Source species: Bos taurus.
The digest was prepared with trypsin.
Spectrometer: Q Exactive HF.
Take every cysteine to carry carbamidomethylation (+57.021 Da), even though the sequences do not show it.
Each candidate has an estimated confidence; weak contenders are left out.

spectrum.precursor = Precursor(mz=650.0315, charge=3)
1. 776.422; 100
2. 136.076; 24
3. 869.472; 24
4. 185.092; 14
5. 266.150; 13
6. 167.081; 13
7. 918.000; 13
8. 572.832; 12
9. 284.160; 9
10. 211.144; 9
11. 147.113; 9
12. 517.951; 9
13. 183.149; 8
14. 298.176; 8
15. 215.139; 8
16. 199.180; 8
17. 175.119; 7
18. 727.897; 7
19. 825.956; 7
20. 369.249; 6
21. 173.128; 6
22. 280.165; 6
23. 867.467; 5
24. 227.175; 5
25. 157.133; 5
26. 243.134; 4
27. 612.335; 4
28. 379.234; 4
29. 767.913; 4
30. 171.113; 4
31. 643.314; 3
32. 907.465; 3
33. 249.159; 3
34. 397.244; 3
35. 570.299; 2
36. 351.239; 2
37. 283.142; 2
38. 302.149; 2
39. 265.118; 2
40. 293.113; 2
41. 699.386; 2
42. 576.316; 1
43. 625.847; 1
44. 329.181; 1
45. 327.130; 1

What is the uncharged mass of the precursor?
1947.073 Da, the result of (m/z minus 1.00728) times 3.

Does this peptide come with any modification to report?
None.

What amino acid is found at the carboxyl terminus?
It is arginine (R).

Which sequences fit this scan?
IPSVPGFVQRPSLPSGPGR
Conf.: secure

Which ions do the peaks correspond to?
167.08 int. PS-H2O
175.12 y1
183.15 a2
185.09 int. PS
211.14 b2
266.15 int. PSV-H2O
280.17 b3-H2O
284.16 int. PSV
298.18 b3
302.15 int. PGF
369.25 a4
379.23 b4-H2O
397.24 b4
570.30 y6
576.32 y11^2
612.34 y18^3
625.85 y12^2
699.39 y13^2
727.90 y14^2
767.91 y15-NH3^2
776.42 y15^2
825.96 y16^2
867.47 y9
869.47 y17^2
918.00 y18^2